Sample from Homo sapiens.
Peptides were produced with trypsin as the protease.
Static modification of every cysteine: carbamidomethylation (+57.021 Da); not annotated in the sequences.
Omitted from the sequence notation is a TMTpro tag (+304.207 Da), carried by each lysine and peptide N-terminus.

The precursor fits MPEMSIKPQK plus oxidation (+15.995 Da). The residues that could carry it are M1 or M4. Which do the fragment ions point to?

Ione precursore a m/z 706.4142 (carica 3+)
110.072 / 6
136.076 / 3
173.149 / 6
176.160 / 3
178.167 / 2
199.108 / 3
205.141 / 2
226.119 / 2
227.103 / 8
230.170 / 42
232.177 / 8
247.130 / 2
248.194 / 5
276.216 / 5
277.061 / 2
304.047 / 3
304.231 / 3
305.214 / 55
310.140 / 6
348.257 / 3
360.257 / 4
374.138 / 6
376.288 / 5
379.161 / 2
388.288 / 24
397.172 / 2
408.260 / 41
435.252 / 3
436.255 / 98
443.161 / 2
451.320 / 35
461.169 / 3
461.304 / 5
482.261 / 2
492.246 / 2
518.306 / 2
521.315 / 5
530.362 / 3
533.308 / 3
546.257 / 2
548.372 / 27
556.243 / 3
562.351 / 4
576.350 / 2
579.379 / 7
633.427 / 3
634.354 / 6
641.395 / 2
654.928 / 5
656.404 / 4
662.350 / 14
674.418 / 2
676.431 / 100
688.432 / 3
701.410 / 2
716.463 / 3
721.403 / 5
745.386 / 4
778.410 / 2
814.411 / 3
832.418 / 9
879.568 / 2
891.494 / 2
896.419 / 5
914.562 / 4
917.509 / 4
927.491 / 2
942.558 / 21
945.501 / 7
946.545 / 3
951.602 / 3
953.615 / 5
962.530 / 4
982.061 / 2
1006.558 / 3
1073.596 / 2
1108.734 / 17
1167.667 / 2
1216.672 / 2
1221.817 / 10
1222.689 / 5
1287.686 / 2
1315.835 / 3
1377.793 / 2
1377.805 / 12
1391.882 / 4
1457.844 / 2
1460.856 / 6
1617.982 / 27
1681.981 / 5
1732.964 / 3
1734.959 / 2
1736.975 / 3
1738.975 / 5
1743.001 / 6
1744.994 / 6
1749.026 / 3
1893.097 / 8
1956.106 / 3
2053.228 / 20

It sits on M4: MPEM[+15.9949]SIKPQK. The observation of b1 at 436.255, b3 at 662.350 and y9 at 1681.981 is consistent with M4 and inconsistent with M1.

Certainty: almost certain
Identified fragments: y3 (676.431), b1 (436.255), whole tag (305.214), a1 (408.260), y1 (451.320), y9-CH4SO (1617.982), y4 (1108.734), b3 (662.350), b7-CH4SO (1377.805), y5 (1221.817), b5-CH4SO (832.418), PE internal (227.103), y2 (579.379), b6-CH4SO (945.501), PEM[+15.9949] internal (374.138), a3 (634.354), y6++ (654.928), b7++ (721.403), y9 (1681.981), b5 (896.419), y2-NH3 (562.351), b4-CH4SO (745.386), y7-CH4SO (1391.882), PEM[+15.9949]SIK internal (1006.558), PEM[+15.9949]S internal (461.169), KP internal (530.362), PE-CO internal (199.108), SIK internal (633.427), b2 (533.308), PQ internal (226.119)